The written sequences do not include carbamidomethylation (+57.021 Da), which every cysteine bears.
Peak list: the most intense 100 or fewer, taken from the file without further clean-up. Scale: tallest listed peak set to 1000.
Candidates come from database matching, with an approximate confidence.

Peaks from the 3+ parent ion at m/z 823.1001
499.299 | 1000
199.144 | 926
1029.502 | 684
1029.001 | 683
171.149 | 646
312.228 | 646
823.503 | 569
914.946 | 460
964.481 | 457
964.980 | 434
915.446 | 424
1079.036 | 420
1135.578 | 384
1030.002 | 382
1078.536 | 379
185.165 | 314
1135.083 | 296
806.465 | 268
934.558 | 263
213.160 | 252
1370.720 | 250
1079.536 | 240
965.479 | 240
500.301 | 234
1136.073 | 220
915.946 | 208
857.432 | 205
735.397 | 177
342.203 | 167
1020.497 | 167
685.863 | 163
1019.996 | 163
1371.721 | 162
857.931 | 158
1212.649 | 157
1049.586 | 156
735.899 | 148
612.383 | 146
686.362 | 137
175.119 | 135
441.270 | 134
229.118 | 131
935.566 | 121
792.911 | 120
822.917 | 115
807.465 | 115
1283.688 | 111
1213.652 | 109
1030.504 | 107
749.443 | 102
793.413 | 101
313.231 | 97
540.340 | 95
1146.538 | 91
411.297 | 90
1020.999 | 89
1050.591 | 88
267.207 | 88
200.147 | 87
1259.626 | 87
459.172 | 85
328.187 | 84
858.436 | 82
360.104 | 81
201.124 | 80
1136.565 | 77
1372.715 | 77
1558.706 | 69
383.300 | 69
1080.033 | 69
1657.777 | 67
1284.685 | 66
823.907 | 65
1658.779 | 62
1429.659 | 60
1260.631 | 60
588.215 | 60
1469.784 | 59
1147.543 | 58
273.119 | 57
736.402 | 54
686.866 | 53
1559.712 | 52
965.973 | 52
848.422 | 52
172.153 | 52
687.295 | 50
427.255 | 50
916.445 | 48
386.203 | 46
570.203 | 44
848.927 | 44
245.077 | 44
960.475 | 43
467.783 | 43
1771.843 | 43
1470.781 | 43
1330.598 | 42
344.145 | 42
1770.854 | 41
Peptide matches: {"VVLVEVDEDVSAYDKGHIPGAVR": "99%"}
Chemical formula: C109H175N29O36
Calculated mass: 2466.2755 Da
Mass error: +1.2 ppm
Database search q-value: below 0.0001
Protein: Sulfurtransferase (FRAAL0943, Q0RS56)
Location: 16-38
Protein's organism: Frankia alni
Residues whose order the peaks leave open: P19-V22
Peak assignments: 499.30 -> y5 | 199.14 -> b2 | 1029.50 -> y19^2+ 13C | 1029.00 -> y19^2+ | 171.15 -> a2 | 312.23 -> b3 | 914.95 -> y17^2+ | 964.48 -> y18^2+ | 964.98 -> y18^2+ 13C | 915.45 -> y17^2+ 13C | 1079.04 -> y20^2+ 13C | 1135.58 -> y21^2+ 13C | 1030.00 -> y19^2+ 13C2 | 1078.54 -> y20^2+ | 185.17 -> internal VL-CO | 1135.08 -> y21^2+ | 806.47 -> y8 | 934.56 -> y9 | 213.16 -> internal VL | 1370.72 -> y13 | 1079.54 -> y20^2+ 13C2 | 965.48 -> y18^2+ 13C2 | 500.30 -> y5 13C | 1136.07 -> y21^2+ 13C2 | 915.95 -> y17^2+ 13C2 | 857.43 -> y16^2+ | 735.40 -> y14^2+ | 342.20 -> internal LVE | 1020.50 -> y19-H2O^2+ 13C | 685.86 -> y13^2+ | 1020.00 -> y19-H2O^2+ | 1371.72 -> y13 13C | 857.93 -> y16^2+ 13C | 1212.65 -> y11 | 1049.59 -> y10 | 735.90 -> y14^2+ 13C | 612.38 -> y6 | 686.36 -> y13^2+ 13C | 175.12 -> y1 | 441.27 -> internal VLVE | 229.12 -> internal VE | 935.57 -> y9 13C | 792.91 -> y15^2+ | 807.47 -> y8 13C | 1283.69 -> y12 | 1213.65 -> y11 13C | 1030.50 -> y19^2+ 13C3 | 749.44 -> y7 | 793.41 -> y15^2+ 13C | 313.23 -> b3 13C | 540.34 -> b5 | 411.30 -> b4 | 1021.00 -> y19-H2O^2+ 13C2 | 1050.59 -> y10 13C | 200.15 -> b2 13C | 459.17 -> internal VDED | 328.19 -> internal VEV | 858.44 -> y16^2+ 13C2 | 360.10 -> internal DED | 201.12 -> internal VE-CO | 1136.57 -> y21^2+ 13C3 | 1372.72 -> y13 13C2 | 383.30 -> a4 | 1080.03 -> y20^2+ 13C3 | 1284.69 -> y12 13C | 1469.78 -> y14 | 736.40 -> y14^2+ 13C2 | 686.87 -> y13^2+ 13C2 | 965.97 -> y18^2+ 13C3 | 848.42 -> y16-H2O^2+ | 172.15 -> a2 13C | 916.45 -> y17^2+ 13C3 | 848.93 -> y16-H2O^2+ 13C | 245.08 -> internal DE | 467.78 -> y9^2+ | 1470.78 -> y14 13C | 344.15 -> internal EVD

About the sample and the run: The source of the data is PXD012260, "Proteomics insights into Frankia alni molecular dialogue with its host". Organism: Frankia alni ACN14a. Protease for the digest: trypsin. The data come from Q Exactive.